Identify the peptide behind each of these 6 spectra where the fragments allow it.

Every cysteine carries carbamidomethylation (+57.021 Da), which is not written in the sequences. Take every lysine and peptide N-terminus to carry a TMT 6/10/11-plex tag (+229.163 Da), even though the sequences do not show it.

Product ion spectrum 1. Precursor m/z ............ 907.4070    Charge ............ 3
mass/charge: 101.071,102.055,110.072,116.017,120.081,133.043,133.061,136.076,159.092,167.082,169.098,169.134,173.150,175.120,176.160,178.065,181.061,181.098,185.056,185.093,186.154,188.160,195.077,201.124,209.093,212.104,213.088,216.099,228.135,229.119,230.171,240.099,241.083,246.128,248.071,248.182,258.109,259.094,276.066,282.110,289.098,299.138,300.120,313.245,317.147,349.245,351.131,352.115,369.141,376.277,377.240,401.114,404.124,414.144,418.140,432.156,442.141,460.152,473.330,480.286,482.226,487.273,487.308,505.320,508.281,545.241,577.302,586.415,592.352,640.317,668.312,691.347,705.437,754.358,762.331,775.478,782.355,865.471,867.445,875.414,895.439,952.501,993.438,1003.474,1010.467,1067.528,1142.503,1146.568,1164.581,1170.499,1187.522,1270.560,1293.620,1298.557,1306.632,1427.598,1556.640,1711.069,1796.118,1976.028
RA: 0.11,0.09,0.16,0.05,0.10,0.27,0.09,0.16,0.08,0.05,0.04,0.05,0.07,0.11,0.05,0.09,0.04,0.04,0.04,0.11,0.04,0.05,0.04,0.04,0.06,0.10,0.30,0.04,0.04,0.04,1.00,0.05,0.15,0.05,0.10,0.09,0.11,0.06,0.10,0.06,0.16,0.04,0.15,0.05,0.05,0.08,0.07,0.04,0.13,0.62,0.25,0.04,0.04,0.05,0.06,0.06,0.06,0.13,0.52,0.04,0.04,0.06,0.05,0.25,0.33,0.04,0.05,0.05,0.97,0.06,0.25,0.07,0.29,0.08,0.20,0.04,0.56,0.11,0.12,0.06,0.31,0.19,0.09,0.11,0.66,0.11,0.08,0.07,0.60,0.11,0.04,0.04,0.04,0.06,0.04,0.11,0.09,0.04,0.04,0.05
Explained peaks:
  376.277 y1
  505.320 y2
  592.352 y3
  705.437 y4
  865.471 y5
  952.501 y6
  1067.528 y7
  1164.581 y8
  1293.620 y9
  377.240 b1
  508.281 b2
  668.312 b3
  782.355 b4
  895.439 b5
  1010.467 b6
  1170.499 b7
  1298.557 b8
  1427.598 b9
  1556.640 b10
  487.308 y2-H2O
  1146.568 y8-H2O
  993.438 b6-NH3
  349.245 a1
  480.286 a2
  640.317 a3
  754.358 a4
  867.445 a5
  1142.503 a7
  1270.560 a8
  185.093 int. PD-CO
  201.124 int. IS
  213.088 int. PD
  228.135 int. NL
  229.119 int. LD
  240.099 int. QE-H2O
  241.083 int. EE-H2O
  248.071 int. SC
  258.109 int. QE
  259.094 int. EE
  276.066 int. DC
  282.110 int. PDS-H2O
  289.098 int. CQ
  300.120 int. PDS
  404.124 int. DCQ
  418.140 int. CQE
  460.152 int. PDSC
  101.071 Q immonium
  102.055 E immonium
  120.081 F immonium
  133.043 C(cam) immonium
  230.171 whole tag
Call: FMCNLDCQEEPDSCISEK
Probability correct: 0.99

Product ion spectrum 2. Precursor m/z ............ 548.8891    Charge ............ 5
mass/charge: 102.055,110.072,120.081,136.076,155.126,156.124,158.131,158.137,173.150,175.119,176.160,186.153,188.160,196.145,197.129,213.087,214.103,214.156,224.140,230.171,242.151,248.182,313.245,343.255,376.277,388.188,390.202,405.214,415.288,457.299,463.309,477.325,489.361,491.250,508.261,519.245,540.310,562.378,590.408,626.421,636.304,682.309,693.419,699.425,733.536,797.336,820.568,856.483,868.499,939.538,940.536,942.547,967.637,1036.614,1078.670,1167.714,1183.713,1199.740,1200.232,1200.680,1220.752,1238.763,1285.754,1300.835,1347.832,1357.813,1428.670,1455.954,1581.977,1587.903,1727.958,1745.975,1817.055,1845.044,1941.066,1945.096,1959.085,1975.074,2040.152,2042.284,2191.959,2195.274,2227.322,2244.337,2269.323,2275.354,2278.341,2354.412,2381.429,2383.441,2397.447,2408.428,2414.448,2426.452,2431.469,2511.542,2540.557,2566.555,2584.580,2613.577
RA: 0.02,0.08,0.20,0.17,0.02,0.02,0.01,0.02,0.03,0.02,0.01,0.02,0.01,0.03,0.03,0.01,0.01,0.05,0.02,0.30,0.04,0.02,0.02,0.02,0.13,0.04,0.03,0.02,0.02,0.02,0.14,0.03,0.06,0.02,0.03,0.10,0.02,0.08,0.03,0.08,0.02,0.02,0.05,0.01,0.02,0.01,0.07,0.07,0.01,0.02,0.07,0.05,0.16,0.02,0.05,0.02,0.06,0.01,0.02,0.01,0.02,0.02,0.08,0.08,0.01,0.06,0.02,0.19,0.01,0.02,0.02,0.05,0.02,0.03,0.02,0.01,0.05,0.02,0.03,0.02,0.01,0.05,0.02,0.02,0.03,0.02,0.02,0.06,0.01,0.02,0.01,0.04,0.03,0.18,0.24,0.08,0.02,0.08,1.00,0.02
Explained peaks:
  376.277 y1
  489.361 y2
  626.421 y3
  1036.614 y7
  390.202 b1
  519.245 b2
  682.309 b3
  797.336 b4
  1428.670 b8
  491.250 a2
  102.055 E immonium
  110.072 H immonium
  136.076 Y immonium
  230.171 whole tag
Call: CEYDGCGKLYTTAHHLK
Probability correct: 0.90

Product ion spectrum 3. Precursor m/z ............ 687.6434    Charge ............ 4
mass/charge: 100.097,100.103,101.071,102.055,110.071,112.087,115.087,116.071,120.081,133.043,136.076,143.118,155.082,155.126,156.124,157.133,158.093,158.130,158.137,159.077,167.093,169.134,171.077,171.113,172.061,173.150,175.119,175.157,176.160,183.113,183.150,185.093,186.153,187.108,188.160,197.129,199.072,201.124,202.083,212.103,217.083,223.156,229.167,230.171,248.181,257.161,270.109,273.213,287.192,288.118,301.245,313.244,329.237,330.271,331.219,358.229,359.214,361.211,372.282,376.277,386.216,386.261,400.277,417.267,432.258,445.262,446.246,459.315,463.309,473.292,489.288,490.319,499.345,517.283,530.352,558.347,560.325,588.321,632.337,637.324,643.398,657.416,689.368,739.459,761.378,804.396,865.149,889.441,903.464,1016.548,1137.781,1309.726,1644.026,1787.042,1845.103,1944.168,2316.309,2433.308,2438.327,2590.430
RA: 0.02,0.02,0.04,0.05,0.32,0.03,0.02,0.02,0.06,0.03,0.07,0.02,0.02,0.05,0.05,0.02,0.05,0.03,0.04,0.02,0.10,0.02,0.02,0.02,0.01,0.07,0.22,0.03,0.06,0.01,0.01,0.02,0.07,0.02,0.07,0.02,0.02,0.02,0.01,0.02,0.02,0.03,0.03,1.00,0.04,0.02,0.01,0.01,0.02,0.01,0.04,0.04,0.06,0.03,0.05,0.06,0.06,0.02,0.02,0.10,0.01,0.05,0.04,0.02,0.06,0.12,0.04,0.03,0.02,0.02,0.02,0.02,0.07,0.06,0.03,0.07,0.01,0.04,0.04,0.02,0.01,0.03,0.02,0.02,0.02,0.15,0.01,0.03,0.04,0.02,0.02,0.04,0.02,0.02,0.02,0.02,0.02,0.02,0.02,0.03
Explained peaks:
  175.119 y1
  432.258 y4
  632.337 y6
  761.378 y7
  889.441 y8
  1845.103 y12
  1944.168 y13
  359.214 b1
  446.246 b2
  517.283 b3
  588.321 b4
  689.368 b5
  804.396 b6
  903.464 b7
  1016.548 b8
  2316.309 b15
  158.093 y1-NH3
  257.161 y2-NH3
  331.219 a1
  489.288 a3
  560.325 a4
  270.109 int. ATD-H2O
  288.118 int. ATD
  101.071 Q immonium
  102.055 E immonium
  112.087 R-NH3 immonium
  230.171 whole tag
Call: ESAATDVLQKKQEAESAVR
Probability correct: 0.99

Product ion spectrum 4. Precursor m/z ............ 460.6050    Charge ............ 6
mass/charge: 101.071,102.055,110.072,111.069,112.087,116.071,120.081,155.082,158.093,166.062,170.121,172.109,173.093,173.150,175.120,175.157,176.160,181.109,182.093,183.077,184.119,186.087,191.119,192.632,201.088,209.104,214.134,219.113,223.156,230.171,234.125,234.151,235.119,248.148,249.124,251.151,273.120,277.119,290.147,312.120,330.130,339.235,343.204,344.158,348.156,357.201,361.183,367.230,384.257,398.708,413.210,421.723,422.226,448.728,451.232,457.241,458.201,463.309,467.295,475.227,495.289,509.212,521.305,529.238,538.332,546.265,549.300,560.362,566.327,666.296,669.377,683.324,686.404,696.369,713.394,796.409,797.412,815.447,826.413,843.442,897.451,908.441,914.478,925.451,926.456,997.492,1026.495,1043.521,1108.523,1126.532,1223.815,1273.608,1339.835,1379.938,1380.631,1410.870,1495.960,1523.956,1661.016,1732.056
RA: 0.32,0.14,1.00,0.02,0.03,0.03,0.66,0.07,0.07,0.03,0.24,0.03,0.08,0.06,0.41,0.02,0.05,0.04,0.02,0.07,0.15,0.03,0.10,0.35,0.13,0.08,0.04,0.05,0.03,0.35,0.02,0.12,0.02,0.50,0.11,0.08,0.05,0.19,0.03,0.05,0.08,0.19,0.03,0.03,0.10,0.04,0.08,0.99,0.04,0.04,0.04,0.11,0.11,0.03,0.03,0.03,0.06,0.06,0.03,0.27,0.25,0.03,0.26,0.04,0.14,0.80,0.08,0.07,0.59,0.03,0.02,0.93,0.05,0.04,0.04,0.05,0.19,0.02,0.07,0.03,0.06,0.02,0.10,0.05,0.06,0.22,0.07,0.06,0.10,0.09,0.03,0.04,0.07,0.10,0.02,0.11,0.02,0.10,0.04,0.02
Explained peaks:
  463.309 y2
  560.362 y3
  1339.835 b5
  1410.870 b6
  1523.956 b7
  1661.016 b8
  1732.056 b9
  223.156 y2-H2O(2+)
  1495.960 a7
  102.055 E immonium
  110.072 H immonium
  230.171 whole tag
Call: KKHEEAIHAVACHPSK
Probability correct: 0.60

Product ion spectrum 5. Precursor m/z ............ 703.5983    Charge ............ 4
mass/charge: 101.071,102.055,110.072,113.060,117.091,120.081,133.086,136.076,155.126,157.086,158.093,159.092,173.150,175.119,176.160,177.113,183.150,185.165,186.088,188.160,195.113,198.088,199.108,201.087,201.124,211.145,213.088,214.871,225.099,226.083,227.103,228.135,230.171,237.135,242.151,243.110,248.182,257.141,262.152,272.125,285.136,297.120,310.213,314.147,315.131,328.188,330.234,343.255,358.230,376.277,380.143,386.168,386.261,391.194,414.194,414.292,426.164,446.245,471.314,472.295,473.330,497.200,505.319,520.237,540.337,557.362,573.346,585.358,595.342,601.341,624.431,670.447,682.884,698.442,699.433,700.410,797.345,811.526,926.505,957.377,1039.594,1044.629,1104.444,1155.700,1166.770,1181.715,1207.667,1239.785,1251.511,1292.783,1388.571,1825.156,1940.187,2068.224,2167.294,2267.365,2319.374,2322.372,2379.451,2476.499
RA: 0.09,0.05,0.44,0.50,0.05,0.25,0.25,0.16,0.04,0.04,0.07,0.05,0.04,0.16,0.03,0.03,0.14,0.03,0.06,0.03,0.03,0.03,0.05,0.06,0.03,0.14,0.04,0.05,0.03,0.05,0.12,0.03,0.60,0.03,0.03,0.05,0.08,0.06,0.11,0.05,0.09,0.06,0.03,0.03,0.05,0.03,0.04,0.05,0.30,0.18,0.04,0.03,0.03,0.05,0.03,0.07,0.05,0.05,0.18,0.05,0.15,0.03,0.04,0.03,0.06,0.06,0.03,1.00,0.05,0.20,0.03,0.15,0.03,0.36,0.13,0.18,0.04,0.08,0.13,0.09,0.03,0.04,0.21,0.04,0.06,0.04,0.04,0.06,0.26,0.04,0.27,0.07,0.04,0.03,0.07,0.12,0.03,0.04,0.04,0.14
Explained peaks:
  175.119 y1
  262.152 y2
  391.194 y3
  520.237 y4
  797.345 y6
  957.377 y7
  1104.444 y8
  1251.511 y9
  1388.571 y10
  358.230 b1
  471.314 b2
  585.358 b3
  698.442 b4
  811.526 b5
  158.093 y1-NH3
  330.234 a1
  557.362 a3
  670.447 a4
  186.088 int. NA
  201.087 int. AE
  228.135 int. LN
  237.135 int. VH
  242.151 int. IQ
  243.110 int. QN
  257.141 int. HF-CO
  272.125 int. AEA
  285.136 int. HF
  297.120 int. NAE-H2O
  314.147 int. QNA
  315.131 int. NAE
  386.168 int. NAEA
  101.071 Q immonium
  102.055 E immonium
  110.072 H immonium
  120.081 F immonium
  136.076 Y immonium
  230.171 whole tag
Call: QLNIIQNAEAVHFFCNYEESR
Probability correct: 0.99

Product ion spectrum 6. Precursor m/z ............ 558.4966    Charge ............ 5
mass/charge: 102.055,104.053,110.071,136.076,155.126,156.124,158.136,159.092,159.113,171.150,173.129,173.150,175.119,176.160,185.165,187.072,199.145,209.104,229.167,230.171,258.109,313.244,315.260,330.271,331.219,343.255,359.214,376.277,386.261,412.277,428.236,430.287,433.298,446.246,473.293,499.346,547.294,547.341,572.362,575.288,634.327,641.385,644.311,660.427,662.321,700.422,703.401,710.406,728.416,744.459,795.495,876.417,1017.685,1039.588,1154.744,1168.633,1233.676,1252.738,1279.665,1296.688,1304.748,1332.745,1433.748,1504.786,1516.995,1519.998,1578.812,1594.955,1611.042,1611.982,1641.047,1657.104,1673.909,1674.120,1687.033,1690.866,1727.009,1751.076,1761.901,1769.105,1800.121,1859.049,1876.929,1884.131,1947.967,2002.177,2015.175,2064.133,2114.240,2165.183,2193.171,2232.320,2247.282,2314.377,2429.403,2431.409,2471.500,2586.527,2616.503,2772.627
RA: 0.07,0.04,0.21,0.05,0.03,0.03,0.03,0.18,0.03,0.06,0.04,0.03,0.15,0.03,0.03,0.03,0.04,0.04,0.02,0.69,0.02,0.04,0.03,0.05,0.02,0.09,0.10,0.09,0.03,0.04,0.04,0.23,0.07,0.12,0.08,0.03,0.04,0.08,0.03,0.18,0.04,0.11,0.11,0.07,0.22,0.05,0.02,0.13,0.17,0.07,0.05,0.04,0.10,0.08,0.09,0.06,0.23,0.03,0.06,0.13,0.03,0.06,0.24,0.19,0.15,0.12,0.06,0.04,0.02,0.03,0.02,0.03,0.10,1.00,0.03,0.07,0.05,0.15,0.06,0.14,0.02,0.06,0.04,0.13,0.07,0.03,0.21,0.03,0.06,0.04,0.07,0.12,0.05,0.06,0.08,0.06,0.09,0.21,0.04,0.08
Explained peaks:
  175.119 y1
  744.459 y4
  1039.588 y7
  1168.633 y8
  1296.688 y9
  1433.748 y10
  1504.786 y11
  1690.866 y12
  1761.901 y13
  1876.929 y14
  1947.967 y15
  343.255 b1
  430.287 b2
  641.385 b5
  728.416 b6
  1279.665 y9-NH3
  412.277 b2-H2O
  710.406 b6-H2O
  315.260 a1
  499.346 a3
  700.422 a6
  258.109 int. ADA
  102.055 E immonium
  110.071 H immonium
  159.092 W immonium
  230.171 whole tag
Call: LSPGGSLADAWAHQEGTHPKDR
Probability correct: 0.99

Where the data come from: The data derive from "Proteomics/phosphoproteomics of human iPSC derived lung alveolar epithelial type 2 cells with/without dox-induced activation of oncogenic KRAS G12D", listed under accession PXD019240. The sample was taken from Homo sapiens. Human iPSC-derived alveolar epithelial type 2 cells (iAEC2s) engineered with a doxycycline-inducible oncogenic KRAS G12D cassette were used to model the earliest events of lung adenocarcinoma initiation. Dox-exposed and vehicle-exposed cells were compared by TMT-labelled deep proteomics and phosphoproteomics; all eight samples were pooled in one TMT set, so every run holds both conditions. Proteolysis: trypsin. The mass spectrometer was Q Exactive HF-X. Multiply charged fragments may be listed at their singly charged m/z, since the data were charge-deconvoluted.